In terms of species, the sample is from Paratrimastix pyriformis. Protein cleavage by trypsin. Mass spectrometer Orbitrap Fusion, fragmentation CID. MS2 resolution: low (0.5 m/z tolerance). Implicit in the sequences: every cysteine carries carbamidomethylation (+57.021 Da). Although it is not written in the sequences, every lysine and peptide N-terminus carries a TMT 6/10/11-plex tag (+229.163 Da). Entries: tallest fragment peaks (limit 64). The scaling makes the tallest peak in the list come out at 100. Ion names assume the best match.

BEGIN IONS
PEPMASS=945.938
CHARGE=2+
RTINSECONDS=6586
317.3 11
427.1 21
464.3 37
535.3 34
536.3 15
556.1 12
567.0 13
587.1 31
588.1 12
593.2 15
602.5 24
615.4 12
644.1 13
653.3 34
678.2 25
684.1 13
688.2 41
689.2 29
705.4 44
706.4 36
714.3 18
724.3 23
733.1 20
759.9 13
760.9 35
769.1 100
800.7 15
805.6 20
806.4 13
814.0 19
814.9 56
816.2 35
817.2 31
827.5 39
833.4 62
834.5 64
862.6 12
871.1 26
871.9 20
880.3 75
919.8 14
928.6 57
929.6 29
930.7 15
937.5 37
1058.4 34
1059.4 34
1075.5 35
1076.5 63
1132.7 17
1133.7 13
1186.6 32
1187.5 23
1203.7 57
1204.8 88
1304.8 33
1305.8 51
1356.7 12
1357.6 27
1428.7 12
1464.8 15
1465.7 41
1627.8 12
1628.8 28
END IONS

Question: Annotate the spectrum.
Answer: 427.1 [y3 +YMN], 587.1 [y4 +C], 688.2 [y5 +T], 816.2 [y7 +GA], 1058.4 [y9 +NQ], 1186.6 [y10 +Q], 1356.7 [y12 +GL], 317.3 [b1 +S], 464.3 [b2 +F], 535.3 [b3 +A], 705.4 [b5 +GL], 833.4 [b6 +Q], 1075.5 [b8 +NQ], 1203.7 [b10 +GA], 1304.8 [b11 +T], 1464.8 [b12 +C], 1627.8 [b13 +Y], 536.3 [b3 M+1], 588.1 [y4 M+1], 1187.5 [y10 M+1]

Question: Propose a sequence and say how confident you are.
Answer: SFAGLQNQGATCYMN
Estimated confidence: firm
Other possibilities: none in contention